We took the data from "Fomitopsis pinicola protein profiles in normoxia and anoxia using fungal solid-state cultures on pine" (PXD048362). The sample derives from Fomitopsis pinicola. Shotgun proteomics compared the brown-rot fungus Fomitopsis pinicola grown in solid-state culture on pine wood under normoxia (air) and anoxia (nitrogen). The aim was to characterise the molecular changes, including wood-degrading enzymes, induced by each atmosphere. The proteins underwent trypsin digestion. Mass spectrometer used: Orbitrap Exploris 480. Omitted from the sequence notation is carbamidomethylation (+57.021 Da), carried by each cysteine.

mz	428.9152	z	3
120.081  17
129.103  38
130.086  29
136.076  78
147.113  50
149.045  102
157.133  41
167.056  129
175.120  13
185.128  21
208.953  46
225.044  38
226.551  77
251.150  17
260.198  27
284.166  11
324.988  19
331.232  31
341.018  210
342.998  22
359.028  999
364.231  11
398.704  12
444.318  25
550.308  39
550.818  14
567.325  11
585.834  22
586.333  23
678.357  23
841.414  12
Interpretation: LLHGEQYLAIK
Confidence in the match: confident, 99%
Cleavages seen: 8 of 10
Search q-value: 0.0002
Protein match: Ketoreductase domain-containing protein (FOMPIDRAFT_67625, S8G615)
Neutral mass: 1283.724 Da
Matched peaks: 136.076: imm(Y), 147.113: y1, 550.308: b5, 129.103: y1-H2O, 331.232: y3, 130.086: y1-NH3, 260.198: y2, 444.318: y4, 586.333: y10^2, 678.357: b6, 841.414: b7, 364.231: b3